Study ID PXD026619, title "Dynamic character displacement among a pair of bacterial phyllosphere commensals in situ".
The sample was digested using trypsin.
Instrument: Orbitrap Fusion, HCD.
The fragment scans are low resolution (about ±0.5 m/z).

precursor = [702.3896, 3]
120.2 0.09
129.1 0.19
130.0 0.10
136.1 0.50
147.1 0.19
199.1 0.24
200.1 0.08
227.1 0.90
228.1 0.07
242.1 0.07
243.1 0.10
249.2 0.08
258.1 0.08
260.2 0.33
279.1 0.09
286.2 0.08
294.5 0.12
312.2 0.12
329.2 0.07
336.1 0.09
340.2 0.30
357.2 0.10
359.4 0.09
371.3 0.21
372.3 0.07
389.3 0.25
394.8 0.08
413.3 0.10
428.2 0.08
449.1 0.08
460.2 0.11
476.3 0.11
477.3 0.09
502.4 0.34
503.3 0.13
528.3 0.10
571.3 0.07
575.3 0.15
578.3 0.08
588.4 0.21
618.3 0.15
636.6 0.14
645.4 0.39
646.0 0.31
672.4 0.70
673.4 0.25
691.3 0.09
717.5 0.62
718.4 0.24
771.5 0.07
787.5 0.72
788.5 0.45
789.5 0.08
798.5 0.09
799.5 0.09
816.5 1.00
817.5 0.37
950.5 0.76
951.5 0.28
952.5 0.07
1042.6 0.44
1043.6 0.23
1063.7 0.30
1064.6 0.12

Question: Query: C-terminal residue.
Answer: Lysine, K.

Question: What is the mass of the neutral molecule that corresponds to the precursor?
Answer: That works out to 2104.147 Da: (m/z − 1.00728) × 3.

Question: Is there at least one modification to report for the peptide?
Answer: Modifications to report: none.

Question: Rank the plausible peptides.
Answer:
1. KLFAQEVPEIYDGIIEIK (very strong, 99%)

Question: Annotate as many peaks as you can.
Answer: {"147.1": "y1", "260.2": "y2", "502.4": "y4", "672.4": "y6", "787.5": "y7", "950.5": "y8", "1063.7": "y9", "645.4": "y11++", "460.2": "b4", "588.4": "b5", "359.4": "b6++", "816.5": "b7", "1042.6": "b9", "578.3": "b10++", "129.1": "y1-H2O", "636.6": "y11-H2O++", "571.3": "b5-NH3", "798.5": "b7-H2O", "371.3": "b3-H2O or y3-H2O", "389.3": "y3 or b3", "717.5": "b6 or b12++", "120.2": "imm F", "136.1": "imm Y", "503.3": "y4 isotope", "673.4": "y6 isotope", "788.5": "y7 isotope", "817.5": "b7 isotope", "951.5": "y8 isotope", "1043.6": "b9 isotope", "1064.6": "y9 isotope"}

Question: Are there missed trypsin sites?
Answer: 1: after K1.

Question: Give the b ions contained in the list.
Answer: b4, b5, b6, b7, b9 and b10.